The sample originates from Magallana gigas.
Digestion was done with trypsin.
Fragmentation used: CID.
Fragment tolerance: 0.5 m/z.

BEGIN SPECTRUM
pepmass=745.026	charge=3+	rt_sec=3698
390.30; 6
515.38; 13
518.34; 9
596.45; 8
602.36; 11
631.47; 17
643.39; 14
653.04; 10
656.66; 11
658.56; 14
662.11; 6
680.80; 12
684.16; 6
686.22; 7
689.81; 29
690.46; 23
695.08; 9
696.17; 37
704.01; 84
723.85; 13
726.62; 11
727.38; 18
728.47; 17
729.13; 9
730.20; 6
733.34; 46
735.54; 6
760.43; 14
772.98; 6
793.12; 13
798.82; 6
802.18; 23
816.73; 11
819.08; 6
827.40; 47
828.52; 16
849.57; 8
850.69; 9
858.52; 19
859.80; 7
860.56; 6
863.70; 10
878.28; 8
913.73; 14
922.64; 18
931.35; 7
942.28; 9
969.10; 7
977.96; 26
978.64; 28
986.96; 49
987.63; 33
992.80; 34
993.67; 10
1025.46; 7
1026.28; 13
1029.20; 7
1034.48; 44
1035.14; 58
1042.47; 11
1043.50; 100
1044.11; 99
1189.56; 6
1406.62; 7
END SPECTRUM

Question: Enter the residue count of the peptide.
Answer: Residues: 22.

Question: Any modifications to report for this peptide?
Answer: Yes, record oxidation on M13.

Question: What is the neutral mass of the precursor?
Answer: From (m/z − 1.00728) × 3 we get 2232.056 Da.

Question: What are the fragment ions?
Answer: {"390.30": "y3", "518.34": "y4", "631.47": "y5", "827.40": "y7", "1042.47": "y9", "1189.56": "y10", "515.38": "b6", "602.36": "b7", "760.43": "b9", "931.35": "b11", "596.45": "b13^2+", "1406.62": "b15", "704.01": "b15^2+", "802.18": "b17^2+", "858.52": "b18^2+", "922.64": "b19^2+", "986.96": "b20^2+", "1043.50": "b21^2+", "1025.46": "y9-NH3", "1029.20": "y20-H2O^2+", "695.08": "b15-H2O^2+", "793.12": "b17-H2O^2+", "849.57": "b18-H2O^2+", "913.73": "b19-H2O^2+", "977.96": "b20-H2O^2+", "1034.48": "b21-H2O^2+", "828.52": "y7 isotope"}

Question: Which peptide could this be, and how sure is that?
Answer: ASPSTASSAGNIM(+15.99)NTPVLQELE, probability 99%

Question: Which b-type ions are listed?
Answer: b6, b7, b9, b11, b13, b15, b17, b18, b19, b20 and b21.

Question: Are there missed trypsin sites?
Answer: Missed sites: 0.

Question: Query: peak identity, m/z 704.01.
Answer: m/z: 704.01 | Ion: b15^2+ | Description: the first 15 residues (ASPSTASSAGNIMNT), charge 2+

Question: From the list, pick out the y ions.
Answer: y3, y4, y5, y7, y9 and y10.